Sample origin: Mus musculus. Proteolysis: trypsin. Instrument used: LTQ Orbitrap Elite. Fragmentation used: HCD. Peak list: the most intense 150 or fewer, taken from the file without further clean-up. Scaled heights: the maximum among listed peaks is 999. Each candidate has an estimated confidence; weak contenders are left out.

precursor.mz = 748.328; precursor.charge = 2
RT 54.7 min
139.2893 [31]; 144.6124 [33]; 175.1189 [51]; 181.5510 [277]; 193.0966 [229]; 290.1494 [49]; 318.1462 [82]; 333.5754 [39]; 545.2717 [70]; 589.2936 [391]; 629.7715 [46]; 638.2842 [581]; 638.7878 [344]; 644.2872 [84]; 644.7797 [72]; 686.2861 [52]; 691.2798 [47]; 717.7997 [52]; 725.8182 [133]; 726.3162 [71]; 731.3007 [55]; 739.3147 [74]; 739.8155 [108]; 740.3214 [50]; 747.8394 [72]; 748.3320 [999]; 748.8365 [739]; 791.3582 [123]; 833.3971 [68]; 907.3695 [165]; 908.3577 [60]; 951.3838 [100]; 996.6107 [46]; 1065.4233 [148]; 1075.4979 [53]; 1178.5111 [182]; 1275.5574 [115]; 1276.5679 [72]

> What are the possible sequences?
[Carbamidomethyl]-YPLNC[Carbamidomethyl]SDPTSER [good]

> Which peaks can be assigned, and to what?
m/z 175.12: y1
m/z 589.29: y5
m/z 791.36: y7
m/z 951.38: y8
m/z 1065.42: y9
m/z 1178.51: y10
m/z 1275.56: y11
m/z 638.28: y11++
m/z 318.15: b2
m/z 545.27: b4
m/z 907.37: b7
m/z 629.77: y11-NH3++
m/z 193.10: a1
m/z 290.15: a2
m/z 739.31: parent-H2O++
m/z 739.82: parent-NH3++
m/z 748.33: parent++
m/z 638.79: y11++ 13C
m/z 740.32: parent-NH3++ 13C
m/z 748.84: parent++ 13C
m/z 1276.57: y11 13C

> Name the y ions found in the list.
y1, y5, y7, y8, y9, y10 and y11.

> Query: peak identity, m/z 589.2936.
That peak, m/z 589.2936, is y5: the last 5 residues (PTSER), charge 1+.

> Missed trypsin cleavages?
No site was missed.

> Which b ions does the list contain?
b2, b4 and b7.